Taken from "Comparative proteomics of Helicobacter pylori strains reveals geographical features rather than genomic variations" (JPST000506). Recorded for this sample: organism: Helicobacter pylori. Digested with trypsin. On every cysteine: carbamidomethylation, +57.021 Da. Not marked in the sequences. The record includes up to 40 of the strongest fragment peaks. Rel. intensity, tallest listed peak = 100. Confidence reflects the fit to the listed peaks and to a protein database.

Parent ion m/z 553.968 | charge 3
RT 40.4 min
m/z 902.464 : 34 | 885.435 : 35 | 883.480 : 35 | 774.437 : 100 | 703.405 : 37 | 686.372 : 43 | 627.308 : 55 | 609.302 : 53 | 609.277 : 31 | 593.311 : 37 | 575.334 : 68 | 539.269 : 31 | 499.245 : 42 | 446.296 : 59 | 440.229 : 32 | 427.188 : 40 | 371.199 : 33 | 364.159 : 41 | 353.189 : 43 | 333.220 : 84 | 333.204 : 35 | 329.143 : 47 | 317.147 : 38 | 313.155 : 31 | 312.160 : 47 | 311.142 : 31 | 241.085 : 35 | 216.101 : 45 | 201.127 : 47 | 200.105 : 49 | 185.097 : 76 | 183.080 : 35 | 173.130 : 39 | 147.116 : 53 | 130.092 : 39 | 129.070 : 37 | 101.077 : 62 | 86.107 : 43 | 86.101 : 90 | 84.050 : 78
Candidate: GATTNLSLQAQELSVK (prob. 0.99)
Elemental formula: C70H122N20O26; Theoretical neutral mass: 1658.8839 Da; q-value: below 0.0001; Residues the ladder does not order: G1-A2, T3-L8, S14-V15
Peaks accounted for:
m/z 902.464 : 34 (y8) | 885.435 : 35 (y8-NH3) | 883.480 : 35 (n/a) | 774.437 : 100 (y7) | 703.405 : 37 (y6) | 686.372 : 43 (y6-NH3) | 627.308 : 55 (b7-H2O) | 609.302 : 53 (n/a) | 609.277 : 31 (n/a) | 593.311 : 37 (n/a) | 575.334 : 68 (y5) | 539.269 : 31 (n/a) | 499.245 : 42 (n/a) | 446.296 : 59 (y4) | 440.229 : 32 (n/a) | 427.188 : 40 (b5-H2O) | 371.199 : 33 (internal QEL) | 364.159 : 41 (n/a) | 353.189 : 43 (internal QEL-H2O) | 333.220 : 84 (y3) | 333.204 : 35 (n/a) | 329.143 : 47 (internal AQE) | 317.147 : 38 (internal TTN) | 313.155 : 31 (b4-H2O) | 312.160 : 47 (n/a) | 311.142 : 31 (internal AQE-H2O) | 241.085 : 35 (n/a) | 216.101 : 45 (n/a) | 201.127 : 47 (n/a) | 200.105 : 49 (n/a) | 185.097 : 76 (n/a) | 183.080 : 35 (n/a) | 173.130 : 39 (n/a) | 147.116 : 53 (y1) | 130.092 : 39 (y1-NH3) | 129.070 : 37 (b2) | 101.077 : 62 (n/a) | 86.107 : 43 (n/a) | 86.101 : 90 (n/a) | 84.050 : 78 (n/a)